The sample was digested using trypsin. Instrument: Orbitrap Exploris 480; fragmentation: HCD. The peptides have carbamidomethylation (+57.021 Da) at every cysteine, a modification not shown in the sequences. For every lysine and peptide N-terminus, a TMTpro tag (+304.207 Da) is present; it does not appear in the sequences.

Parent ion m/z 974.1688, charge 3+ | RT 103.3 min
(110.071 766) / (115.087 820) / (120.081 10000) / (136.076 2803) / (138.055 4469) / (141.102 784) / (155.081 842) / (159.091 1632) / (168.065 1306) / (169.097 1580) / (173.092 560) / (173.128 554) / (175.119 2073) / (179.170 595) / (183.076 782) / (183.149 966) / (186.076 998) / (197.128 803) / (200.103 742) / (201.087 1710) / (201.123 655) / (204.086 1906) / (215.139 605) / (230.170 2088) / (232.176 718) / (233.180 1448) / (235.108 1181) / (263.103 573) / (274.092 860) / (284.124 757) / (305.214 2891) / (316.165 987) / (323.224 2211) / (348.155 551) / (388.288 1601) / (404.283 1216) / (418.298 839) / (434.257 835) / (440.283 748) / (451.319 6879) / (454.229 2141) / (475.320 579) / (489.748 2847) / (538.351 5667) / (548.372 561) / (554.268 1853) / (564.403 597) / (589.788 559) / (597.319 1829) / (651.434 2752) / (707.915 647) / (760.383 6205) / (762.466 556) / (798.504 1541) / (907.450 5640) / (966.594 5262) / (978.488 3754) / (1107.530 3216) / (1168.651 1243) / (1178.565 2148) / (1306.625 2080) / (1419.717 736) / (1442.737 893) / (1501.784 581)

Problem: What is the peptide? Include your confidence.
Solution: EYYFAEAQIADFSDPAFISK (secure)

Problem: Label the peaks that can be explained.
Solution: Imm-F (120.081), y1 (451.319), b3 (760.383), y2 (538.351), b4 (907.450), y6 (966.594), b5 (978.488), b6 (1107.530), tag ion (305.214), Imm-Y (136.076), y3 (651.434), b7 (1178.565), b8 (1306.625), b2 (597.319), internal AE (201.087), internal PA (169.097), y4 (798.504), y8 (1168.651), internal FS (235.108), internal PAF (316.165), b1 (434.257), internal PA-CO (141.102), internal AE-H2O (183.076), internal DPA (284.124), internal AQ (200.103), b9 (1419.717), internal IS (201.123), y11 (1501.784), internal DF (263.103), internal AE-CO (173.092), internal IS-CO (173.128), internal FAE (348.155)